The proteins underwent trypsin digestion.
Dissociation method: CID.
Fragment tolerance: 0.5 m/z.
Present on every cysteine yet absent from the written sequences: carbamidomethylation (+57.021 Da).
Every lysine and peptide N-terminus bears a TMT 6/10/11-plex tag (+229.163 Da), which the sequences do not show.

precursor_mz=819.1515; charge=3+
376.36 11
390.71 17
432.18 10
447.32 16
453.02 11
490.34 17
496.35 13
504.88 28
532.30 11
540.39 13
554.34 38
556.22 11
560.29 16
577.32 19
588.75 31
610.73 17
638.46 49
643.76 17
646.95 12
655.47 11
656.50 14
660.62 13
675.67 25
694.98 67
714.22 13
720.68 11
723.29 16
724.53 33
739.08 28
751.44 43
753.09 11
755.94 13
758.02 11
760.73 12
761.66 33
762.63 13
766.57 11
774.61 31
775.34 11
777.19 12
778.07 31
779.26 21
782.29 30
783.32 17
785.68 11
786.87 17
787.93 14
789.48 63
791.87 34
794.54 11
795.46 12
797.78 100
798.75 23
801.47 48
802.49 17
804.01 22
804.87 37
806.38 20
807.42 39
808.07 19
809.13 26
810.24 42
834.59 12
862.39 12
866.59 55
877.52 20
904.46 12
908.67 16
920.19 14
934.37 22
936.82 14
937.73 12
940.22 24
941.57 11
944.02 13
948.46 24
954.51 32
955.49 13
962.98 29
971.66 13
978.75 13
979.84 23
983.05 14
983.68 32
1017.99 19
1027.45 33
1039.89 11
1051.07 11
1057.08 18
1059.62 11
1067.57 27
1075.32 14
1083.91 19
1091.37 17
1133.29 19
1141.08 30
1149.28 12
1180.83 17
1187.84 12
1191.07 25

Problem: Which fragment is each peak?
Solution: 376.36 y1; 490.34 y2; 577.32 y3; 724.53 y4; 954.51 y6; 1067.57 y7; 761.66 y11^2; 588.75 b6^2; 638.46 b7^2; 694.98 b8^2; 751.44 b9^2; 809.13 b10^2; 866.59 b11^2; 940.22 b12^2; 983.68 b13^2; 955.49 y6 M+1

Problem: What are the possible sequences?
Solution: KYLAEIVLIDDFSNK
Est. probability: 99%
Other possibilities: none

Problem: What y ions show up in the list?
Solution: y1, y2, y3, y4, y6, y7 and y11.